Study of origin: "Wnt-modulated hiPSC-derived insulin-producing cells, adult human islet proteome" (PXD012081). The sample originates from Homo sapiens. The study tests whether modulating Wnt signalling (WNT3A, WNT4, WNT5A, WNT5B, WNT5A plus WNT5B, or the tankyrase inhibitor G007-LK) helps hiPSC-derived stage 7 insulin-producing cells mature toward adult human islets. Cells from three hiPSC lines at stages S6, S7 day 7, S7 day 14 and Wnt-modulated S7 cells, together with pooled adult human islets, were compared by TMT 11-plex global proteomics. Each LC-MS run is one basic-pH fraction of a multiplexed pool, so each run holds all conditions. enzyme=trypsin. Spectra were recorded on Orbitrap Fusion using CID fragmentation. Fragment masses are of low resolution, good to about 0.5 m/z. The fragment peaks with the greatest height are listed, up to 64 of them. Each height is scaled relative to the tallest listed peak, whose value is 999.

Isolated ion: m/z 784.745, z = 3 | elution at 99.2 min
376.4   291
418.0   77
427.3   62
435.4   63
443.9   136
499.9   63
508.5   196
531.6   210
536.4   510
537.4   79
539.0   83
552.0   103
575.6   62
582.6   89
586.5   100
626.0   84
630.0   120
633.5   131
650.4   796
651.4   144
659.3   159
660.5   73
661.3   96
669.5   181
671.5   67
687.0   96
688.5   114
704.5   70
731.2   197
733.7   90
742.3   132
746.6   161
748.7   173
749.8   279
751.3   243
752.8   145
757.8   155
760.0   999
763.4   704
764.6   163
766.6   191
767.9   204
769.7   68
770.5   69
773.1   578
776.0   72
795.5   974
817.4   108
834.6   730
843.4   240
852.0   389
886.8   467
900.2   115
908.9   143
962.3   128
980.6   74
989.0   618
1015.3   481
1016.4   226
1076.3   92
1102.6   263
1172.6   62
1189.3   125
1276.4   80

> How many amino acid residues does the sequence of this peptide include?
It contains 17 residues.

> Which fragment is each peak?
y1 = 376.4; y2 = 536.4; y3 = 650.4; y4 = 763.4; y5 = 834.6; y6 = 962.3; y7++ = 539.0; y8++ = 582.6; y9++ = 626.0; y10++ = 669.5; y11++ = 733.7; b3 = 531.6; b4 = 659.3; b6 = 886.8; b8 = 1102.6; b8++ = 552.0; b12++ = 760.0; b13++ = 795.5; b14++ = 852.0; b15++ = 908.9; b16++ = 989.0; y5-NH3 = 817.4; b9-NH3 = 1172.6; b9-H2O++ = 586.5; b10-H2O++ = 630.0; b11-H2O++ = 687.0; b15-H2O++ = 900.2; y2 isotope = 537.4; y3 isotope = 651.4; b4 isotope = 660.5; y4 isotope = 764.6

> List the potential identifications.
[TMT6plex]-STIQNLESSSNQALNC[Carbamidomethyl]K[TMT6plex] (very strong)

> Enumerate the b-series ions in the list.
b3, b4, b6, b8, b12, b13, b14, b15 and b16.

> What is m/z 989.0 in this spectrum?
The peak at m/z 989.0 is b16++: the first 16 residues (STIQNLESSSNQALNC), charge 2+.